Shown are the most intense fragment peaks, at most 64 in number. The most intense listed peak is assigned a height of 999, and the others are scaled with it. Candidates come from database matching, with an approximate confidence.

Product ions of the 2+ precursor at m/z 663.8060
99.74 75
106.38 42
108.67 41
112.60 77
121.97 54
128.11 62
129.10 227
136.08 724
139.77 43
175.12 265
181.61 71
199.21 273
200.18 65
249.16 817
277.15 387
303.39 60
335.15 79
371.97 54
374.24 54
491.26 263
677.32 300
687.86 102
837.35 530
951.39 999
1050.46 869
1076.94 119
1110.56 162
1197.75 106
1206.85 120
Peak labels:
y1	175.12
y4	491.26
y6	677.32
y7	837.35
y8	951.39
y9	1050.46
b2	277.15
a2	249.16
imm. Y	136.08
Rank 1: YLVNC[Carbamidomethyl]GESTQR
Certainty: very strong, 99%
Elemental formula: C54H87N17O20S
Precursor error: -4.5 ppm
Matched intensity: 73%
Backbone bonds with an ion: 6 of 10
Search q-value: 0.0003

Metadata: Sample origin: Schistosoma mansoni. Protease used: trypsin. The instrument in this experiment was Q Exactive HF.